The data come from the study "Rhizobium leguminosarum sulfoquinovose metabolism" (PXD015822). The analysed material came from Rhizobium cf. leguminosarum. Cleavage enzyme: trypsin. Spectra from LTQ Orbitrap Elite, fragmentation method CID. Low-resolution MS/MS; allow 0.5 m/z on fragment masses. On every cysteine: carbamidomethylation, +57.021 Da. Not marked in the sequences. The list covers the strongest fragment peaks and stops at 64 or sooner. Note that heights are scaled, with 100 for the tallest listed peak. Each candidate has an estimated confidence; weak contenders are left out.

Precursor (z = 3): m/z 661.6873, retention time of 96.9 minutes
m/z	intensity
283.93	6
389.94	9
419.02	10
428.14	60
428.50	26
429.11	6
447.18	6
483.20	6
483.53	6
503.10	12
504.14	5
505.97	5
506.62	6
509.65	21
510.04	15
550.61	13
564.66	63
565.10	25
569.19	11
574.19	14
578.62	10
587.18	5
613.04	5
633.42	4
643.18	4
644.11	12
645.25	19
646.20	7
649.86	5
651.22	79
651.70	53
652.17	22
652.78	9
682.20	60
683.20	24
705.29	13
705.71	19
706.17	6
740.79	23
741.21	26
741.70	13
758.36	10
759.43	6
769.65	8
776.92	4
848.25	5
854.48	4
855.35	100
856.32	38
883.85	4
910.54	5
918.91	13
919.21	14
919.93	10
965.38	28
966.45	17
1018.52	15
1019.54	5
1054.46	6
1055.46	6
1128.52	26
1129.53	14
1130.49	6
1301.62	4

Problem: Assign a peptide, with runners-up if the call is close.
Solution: HNIGFIPWYPLAAGDLAK - confident

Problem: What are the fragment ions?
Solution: 428.14 (y9++) | 483.20 (b8++) | 503.10 (y5+) | 504.14 (y5+ M+1) | 509.65 (y10++) | 564.66 (b9++) | 569.19 (b5+) | 574.19 (y6+) | 645.25 (y7+) | 646.20 (y7+ M+1) | 651.22 (y12++) | 682.20 (b6+) | 683.20 (b6+ M+1) | 705.71 (b12++) | 740.79 (b13++) | 758.36 (y8+) | 759.43 (y8+ M+1) | 855.35 (y9+) | 856.32 (y9+ M+1) | 883.85 (b16++) | 919.21 (b17++) | 965.38 (b8+) | 966.45 (b8+ M+1) | 1018.52 (y10+) | 1019.54 (y10+ M+1) | 1128.52 (b9+) | 1129.53 (b9+ M+1) | 1301.62 (y12+)

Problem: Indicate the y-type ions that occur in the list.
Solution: y5, y6, y7, y8, y9, y10 and y12.

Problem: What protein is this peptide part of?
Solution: Oxidoreductase (A4U53_11355, A0A179C197, Rhizobium leguminosarum), residues 208 to 225; the same sequence is also encoded elsewhere (other genes: 19).

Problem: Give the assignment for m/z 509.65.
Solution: Peak m/z 509.65 -> y10++: the last 10 residues (YPLAAGDLAK), charge 2+.

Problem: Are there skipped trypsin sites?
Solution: No missed cleavages.